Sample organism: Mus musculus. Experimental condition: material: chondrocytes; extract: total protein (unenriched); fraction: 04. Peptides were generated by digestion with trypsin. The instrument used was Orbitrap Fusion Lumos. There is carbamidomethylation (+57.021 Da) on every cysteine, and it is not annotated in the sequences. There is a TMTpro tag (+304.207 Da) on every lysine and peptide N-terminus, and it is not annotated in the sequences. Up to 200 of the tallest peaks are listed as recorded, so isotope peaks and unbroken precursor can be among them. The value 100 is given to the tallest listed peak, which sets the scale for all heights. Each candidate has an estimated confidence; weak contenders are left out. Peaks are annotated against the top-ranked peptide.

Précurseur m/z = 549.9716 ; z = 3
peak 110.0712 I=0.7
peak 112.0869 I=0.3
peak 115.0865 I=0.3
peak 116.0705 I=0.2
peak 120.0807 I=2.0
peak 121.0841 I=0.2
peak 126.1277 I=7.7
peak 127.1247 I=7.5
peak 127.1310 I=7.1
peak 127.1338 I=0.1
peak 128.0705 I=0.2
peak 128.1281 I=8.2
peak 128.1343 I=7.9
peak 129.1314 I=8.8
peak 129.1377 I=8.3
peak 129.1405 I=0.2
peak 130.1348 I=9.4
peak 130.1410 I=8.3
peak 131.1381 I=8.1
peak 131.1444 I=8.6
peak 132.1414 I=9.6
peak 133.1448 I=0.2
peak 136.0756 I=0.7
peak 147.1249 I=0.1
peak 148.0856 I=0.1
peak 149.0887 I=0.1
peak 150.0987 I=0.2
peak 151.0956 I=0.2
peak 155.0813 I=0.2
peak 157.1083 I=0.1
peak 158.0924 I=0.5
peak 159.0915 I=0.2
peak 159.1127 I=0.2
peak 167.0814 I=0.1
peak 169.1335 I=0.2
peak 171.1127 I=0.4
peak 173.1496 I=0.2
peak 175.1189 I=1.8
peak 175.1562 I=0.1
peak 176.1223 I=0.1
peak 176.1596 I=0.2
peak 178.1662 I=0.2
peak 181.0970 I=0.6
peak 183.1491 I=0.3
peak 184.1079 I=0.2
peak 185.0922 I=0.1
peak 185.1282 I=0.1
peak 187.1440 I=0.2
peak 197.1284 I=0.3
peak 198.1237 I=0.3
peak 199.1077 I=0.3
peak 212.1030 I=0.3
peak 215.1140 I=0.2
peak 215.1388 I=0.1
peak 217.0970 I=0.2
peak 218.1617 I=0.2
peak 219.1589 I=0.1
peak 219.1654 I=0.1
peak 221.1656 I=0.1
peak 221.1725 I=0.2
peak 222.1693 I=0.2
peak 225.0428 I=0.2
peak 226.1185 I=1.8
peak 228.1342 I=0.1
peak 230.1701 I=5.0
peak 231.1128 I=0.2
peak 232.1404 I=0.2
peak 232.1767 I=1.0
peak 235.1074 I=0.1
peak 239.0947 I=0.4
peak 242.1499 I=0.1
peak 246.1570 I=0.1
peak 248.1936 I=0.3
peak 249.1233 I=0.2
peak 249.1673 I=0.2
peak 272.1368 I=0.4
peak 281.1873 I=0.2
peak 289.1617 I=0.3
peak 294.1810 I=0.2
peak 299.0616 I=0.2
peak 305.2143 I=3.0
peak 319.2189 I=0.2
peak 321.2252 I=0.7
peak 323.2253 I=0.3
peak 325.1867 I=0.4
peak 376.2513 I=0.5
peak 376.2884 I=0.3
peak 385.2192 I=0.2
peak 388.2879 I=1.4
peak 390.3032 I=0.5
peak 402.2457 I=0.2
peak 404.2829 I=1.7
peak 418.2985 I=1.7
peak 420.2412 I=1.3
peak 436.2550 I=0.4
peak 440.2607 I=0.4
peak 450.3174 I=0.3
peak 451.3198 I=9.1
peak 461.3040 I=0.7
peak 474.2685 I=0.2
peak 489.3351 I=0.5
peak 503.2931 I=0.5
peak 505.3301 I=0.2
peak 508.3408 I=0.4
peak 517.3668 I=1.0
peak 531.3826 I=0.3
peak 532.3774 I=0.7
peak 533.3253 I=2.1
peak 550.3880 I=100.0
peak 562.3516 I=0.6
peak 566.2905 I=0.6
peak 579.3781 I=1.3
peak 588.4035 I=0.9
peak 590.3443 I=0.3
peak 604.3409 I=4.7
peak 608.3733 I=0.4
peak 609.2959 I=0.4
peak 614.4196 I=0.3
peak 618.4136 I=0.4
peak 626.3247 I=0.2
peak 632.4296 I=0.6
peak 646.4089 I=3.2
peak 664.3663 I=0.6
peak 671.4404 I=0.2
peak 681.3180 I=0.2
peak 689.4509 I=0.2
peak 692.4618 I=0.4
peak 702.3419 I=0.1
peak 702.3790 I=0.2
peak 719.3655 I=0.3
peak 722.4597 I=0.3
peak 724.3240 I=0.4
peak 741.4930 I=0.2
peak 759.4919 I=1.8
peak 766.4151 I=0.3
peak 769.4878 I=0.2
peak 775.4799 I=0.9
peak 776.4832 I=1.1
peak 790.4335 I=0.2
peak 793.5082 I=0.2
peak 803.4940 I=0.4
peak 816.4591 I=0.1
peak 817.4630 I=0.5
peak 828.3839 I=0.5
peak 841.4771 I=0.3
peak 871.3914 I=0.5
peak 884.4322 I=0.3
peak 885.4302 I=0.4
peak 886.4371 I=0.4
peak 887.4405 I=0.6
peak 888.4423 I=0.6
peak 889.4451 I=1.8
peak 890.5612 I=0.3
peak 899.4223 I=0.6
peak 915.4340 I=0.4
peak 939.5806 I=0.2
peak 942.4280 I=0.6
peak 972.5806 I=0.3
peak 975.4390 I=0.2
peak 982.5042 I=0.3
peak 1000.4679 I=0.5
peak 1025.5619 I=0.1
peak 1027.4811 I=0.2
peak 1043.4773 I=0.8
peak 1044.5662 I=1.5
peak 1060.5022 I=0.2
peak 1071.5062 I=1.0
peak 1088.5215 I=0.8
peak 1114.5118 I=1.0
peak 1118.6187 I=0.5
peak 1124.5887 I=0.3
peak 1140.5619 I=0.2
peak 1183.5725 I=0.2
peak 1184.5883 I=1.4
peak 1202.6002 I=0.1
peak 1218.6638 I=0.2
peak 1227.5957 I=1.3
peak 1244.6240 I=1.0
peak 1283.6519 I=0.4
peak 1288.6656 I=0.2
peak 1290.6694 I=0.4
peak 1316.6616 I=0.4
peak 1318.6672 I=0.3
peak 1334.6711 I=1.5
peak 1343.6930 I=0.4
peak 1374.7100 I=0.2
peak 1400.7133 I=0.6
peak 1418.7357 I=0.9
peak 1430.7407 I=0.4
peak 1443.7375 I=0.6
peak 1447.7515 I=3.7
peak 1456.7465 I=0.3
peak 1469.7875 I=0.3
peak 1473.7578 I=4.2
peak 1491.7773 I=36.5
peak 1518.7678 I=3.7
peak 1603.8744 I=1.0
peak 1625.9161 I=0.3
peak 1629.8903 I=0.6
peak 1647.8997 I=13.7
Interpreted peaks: [(112.0869, "R-NH3 immonium"), (120.0807, "F immonium"), (121.0841, "F immonium 13C"), (126.1277, "tag reporter"), (127.1247, "tag reporter"), (127.1310, "tag reporter"), (127.1338, "tag reporter"), (128.1281, "tag reporter"), (128.1343, "tag reporter"), (129.1314, "tag reporter"), (129.1377, "tag reporter"), (129.1405, "tag reporter"), (130.1348, "tag reporter"), (130.1410, "tag reporter"), (131.1381, "tag reporter"), (131.1444, "tag reporter"), (132.1414, "tag reporter"), (133.1448, "tag reporter"), (157.1083, "y1-H2O"), (158.0924, "y1-NH3"), (175.1189, "y1"), (176.1223, "y1 13C"), (215.1140, "y2-NH3"), (232.1404, "y2"), (272.1368, "y3-NH3"), (289.1617, "y3"), (305.2143, "tag ion"), (376.2884, "a1"), (385.2192, "y4-NH3"), (402.2457, "y4"), (404.2829, "b1"), (503.2931, "y5"), (517.3668, "b2"), (588.4035, "b3"), (604.3409, "y6"), (671.4404, "b4-H2O"), (689.4509, "b4"), (724.3240, "y7-NH3"), (871.3914, "y8-NH3"), (942.4280, "y9-NH3"), (1043.4773, "y10-NH3"), (1044.5662, "b7"), (1060.5022, "y10"), (1114.5118, "y11-NH3"), (1227.5957, "y12-NH3"), (1244.6240, "y12"), (1647.8997, "prec")]
Peptide: VLATAFDTTLGGR with a sodium ion in place of a proton (+21.982 Da) (unlocalised)
Reliability: possible, 40%